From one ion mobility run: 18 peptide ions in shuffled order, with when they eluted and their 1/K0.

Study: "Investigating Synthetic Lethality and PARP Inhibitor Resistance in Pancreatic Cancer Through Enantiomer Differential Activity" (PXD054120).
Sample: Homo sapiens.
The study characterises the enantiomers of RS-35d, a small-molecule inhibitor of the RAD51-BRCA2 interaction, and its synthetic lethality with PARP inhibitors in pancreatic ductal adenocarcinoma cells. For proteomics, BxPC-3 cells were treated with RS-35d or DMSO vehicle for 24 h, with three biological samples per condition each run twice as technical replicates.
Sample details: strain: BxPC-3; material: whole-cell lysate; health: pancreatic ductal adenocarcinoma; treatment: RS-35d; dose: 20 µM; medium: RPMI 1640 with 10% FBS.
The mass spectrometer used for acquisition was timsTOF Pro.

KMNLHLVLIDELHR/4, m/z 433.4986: 35.6 min, 1/K0 0.776
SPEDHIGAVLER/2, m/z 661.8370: 24.8 min, 1/K0 0.955
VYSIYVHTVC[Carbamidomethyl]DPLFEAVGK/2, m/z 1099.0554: 44.6 min, 1/K0 1.265
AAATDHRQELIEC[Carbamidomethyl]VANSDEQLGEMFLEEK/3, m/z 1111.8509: 49.9 min, 1/K0 1.082
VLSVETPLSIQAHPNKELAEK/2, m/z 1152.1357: 31.6 min, 1/K0 1.285
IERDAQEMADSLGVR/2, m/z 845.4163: 29.0 min, 1/K0 1.077
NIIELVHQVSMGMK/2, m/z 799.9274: 45.2 min, 1/K0 1.100
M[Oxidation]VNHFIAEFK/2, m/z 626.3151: 27.0 min, 1/K0 0.954
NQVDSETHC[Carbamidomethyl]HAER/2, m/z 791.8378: 7.5 min, 1/K0 1.039
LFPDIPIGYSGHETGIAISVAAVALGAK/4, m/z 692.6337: 56.4 min, 1/K0 1.017
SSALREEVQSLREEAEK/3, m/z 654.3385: 27.9 min, 1/K0 0.895
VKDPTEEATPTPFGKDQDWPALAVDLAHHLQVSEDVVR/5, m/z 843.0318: 50.5 min, 1/K0 1.069
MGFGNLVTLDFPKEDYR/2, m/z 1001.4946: 46.5 min, 1/K0 1.273
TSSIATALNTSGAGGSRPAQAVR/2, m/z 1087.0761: 25.1 min, 1/K0 1.274
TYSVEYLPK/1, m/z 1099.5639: 29.1 min, 1/K0 1.169
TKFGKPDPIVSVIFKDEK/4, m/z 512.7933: 33.3 min, 1/K0 0.856
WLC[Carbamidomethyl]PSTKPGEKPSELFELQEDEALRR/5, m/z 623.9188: 36.2 min, 1/K0 0.946
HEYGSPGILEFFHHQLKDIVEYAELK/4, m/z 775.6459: 53.9 min, 1/K0 0.971